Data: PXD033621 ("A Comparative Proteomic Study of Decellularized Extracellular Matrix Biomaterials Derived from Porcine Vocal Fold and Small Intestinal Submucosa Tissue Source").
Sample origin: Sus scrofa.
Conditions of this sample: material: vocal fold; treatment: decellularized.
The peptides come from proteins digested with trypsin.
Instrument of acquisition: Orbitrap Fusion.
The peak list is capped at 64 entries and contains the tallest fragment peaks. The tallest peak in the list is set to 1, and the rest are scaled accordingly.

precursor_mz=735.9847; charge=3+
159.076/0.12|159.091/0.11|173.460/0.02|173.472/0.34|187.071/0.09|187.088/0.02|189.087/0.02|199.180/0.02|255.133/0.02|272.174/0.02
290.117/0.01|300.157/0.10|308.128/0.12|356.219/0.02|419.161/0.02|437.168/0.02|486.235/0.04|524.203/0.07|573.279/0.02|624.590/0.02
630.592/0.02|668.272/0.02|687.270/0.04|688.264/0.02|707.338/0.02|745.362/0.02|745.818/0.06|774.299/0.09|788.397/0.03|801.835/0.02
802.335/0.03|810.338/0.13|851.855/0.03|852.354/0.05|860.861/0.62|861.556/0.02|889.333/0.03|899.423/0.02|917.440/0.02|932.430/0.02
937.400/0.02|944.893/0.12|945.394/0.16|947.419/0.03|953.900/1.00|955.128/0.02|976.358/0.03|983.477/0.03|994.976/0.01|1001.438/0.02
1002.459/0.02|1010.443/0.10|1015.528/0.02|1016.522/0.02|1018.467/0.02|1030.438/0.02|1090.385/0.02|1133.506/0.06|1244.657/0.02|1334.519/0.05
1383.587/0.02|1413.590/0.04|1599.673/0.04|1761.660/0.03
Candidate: DAIWTERPFNSDSYSEC[+58.0055]K
Confidence: 99%
PTMs: carboxymethylation on C17 | Chemical formula: C95H136N24O35S | Precursor error: +0.1 ppm | Intensity explained: 74% | Bonds covered: 13 of 17 | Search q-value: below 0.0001 | Neutral mass: 2204.932 Da
Marked peaks: 159.076 = a2 | 159.091 = immonium W | 187.071 = b2 | 290.117 = y2-H2O | 300.157 = b3 | 308.128 = y2 | 419.161 = y3-H2O | 437.168 = y3 | 486.235 = b4 | 524.203 = y4 | 573.279 = internal WTER | 687.270 = y5 | 745.818 = y12^2 | 774.299 = y6 | 810.338 = y13^2 | 851.855 = y14-H2O^2 | 852.354 = y14-NH3^2 | 860.861 = y14^2 | 889.333 = y7 | 944.893 = y15-H2O^2 | 945.394 = y15-NH3^2 | 953.900 = y15^2 | 976.358 = y8 | 1001.438 = y16-H2O^2 | 1010.443 = y16^2 | 1334.519 = y11